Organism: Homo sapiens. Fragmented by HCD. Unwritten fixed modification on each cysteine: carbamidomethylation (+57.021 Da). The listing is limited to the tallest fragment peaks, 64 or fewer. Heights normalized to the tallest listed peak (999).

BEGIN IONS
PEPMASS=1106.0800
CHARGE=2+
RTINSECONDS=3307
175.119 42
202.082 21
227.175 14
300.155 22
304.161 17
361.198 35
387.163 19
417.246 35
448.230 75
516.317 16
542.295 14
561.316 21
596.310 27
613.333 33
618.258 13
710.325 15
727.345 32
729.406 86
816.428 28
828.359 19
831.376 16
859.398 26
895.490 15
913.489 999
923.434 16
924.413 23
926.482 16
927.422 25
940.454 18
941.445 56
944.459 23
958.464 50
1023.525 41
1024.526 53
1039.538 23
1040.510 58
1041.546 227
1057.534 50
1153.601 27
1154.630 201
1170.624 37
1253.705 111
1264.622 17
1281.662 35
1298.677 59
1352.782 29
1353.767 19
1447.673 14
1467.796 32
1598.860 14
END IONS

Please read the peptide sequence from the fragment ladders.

With a charge of 2+, the precursor at m/z 1106.0800 amounts to 2210.145 Da as a neutral molecule.

y series from the C-terminal end, starting value H2O + H+ (19.018):
y1 175.119: +156.101 = R
y2 361.198: +186.079 = W
y3 448.230: +87.032 = S
y4 561.316: +113.086 = L/I
y6 729.406: +168.090 = a gap that fits A + P (order open)
y7 816.428: +87.022 = S
y8 913.489: +97.061 = P
y9 1041.546: +128.057 = Q
y10 1154.630: +113.084 = L/I
y11 1253.705: +99.075 = V
y12 1352.782: +99.077 = V
y13 1467.796: +115.014 = D
MH+ minus the last y ion: 743.36 = residues left unassigned

We read the b series from the N-terminus, starting from a proton (1.007):
b2 227.175: +226.168 = a gap consistent with L/I + L/I
b ion 542.295: +315.120 = a gap that fits E + W (order open)
b ion 613.333: +71.038 = A
b ion 859.398: +246.065 = a gap that fits D + M (order open)
b ion 958.464: +99.066 = V
b ion 1057.534: +99.070 = V
b ion 1170.624: +113.090 = L/I
b ion 1298.677: +128.053 = Q

Between the cleavages of b 613.333 and y 1467.796, by the precursor mass: 131.03 = M

The steps fix <gap 226.168><gap 315.120>AMDVVLQPS<gap 168.090>LSWR, where a mass stands for residues that they leave open. Leu and Ile weigh the same, so both are written L.

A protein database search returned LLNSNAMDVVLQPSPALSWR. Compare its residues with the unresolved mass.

LL weighs 226.168, for the gap of 226.168.
NSN weighs 315.118, for the gap of 315.120.
PA weighs 168.090, for the gap of 168.090.
Peptide mass: 2210.152 Da (calculated).

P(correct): 0.99
Peaks accounted for: y1 (175.119), y2 (361.198), y3 (448.230), y4 (561.316), y6 (729.406), y7 (816.428), y8 (913.489), y9 (1041.546), y10 (1154.630), y11 (1253.705), y12 (1352.782), y13 (1467.796), b2 (227.175), b5 (542.295), b6 (613.333), b8 (859.398), b9 (958.464), b10 (1057.534), b11 (1170.624), b12 (1298.677), y8-H2O (895.490), y9-H2O (1023.525), y9-NH3 (1024.526), b6-NH3 (596.310), b7-NH3 (727.345), b9-H2O (940.454), b9-NH3 (941.445), b10-H2O (1039.538), b10-NH3 (1040.510), b11-NH3 (1153.601), b12-NH3 (1281.662), int. NS (202.082), int. NSNA (387.163)